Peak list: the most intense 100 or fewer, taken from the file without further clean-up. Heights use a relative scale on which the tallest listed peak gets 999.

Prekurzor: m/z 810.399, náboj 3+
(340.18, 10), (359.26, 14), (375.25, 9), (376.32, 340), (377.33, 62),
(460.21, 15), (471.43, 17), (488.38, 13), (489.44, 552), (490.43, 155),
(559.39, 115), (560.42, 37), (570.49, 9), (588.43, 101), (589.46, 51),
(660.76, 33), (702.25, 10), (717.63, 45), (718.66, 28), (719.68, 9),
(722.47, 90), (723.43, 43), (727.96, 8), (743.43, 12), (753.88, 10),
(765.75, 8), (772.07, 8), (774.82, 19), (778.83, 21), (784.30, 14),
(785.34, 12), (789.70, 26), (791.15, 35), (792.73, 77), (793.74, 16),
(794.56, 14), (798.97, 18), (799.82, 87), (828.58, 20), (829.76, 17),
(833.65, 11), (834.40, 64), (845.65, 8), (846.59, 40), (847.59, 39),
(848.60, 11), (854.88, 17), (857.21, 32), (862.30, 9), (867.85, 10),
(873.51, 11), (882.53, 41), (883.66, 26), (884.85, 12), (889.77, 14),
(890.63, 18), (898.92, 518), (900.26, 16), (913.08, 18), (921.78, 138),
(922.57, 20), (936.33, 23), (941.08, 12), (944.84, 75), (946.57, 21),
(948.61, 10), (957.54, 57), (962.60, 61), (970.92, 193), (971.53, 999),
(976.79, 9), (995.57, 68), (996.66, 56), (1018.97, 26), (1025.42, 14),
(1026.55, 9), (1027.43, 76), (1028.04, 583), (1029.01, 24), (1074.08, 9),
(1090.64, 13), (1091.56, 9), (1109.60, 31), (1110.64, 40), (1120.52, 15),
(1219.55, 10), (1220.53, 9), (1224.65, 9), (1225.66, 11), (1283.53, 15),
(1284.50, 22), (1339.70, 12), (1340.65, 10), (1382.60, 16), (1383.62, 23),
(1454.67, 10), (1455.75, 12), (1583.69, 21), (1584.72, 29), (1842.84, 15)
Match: (+229.16)-ETVYC(+57.02)LNDDDET(+27.99)EVLK(+229.16) [probable, 90%]
Chemical formula: C98[13C]8H167N21[15N]2O39S
Calculated mass: 2428.1721 Da
Share of listed intensity explained: 39%
Bonds covered: 12 of 15
Protein: X-ray repair cross-complementing protein 5 (XRCC5, P13010)
Protein positions: 292-307
Marked peaks: [(489.44, "y2"), (376.32, "y1"), (970.92, "b14++"), (490.43, "y2 isotope"), (921.78, "b13++"), (559.39, "b3"), (588.43, "y3"), (722.47, "b4"), (995.57, "b6"), (377.33, "y1 isotope"), (957.54, "y6-H2O"), (589.46, "y3 isotope"), (717.63, "y4"), (723.43, "b4 isotope"), (882.53, "b5"), (846.59, "y5"), (560.42, "b3 isotope"), (660.76, "y9++"), (857.21, "b12++"), (1109.60, "b7"), (883.66, "b5 isotope"), (1583.69, "b11"), (828.58, "y5-H2O"), (1339.70, "b9"), (1340.65, "b9 isotope"), (1224.65, "b8")]

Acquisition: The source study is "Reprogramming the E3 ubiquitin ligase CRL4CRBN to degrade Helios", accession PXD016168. The origin of the sample is Homo sapiens. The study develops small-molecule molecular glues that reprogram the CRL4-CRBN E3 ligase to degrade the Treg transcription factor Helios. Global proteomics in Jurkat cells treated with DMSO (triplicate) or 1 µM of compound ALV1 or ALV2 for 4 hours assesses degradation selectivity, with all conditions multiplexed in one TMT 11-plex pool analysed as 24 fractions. Sample details: run type: fraction series; strain: Jurkat; material: cells; health: T-cell acute lymphoblastic leukemia cell line; time: 4 hours; tmt channels: vehicle (DMSO) x3, ALV1 1 µM, ALV2 1 µM; fraction: 14. Proteins were subjected to digestion with trypsin. Instrument and fragmentation method: Orbitrap Fusion Lumos, CID. Fragment masses are of low resolution, good to about 0.5 m/z.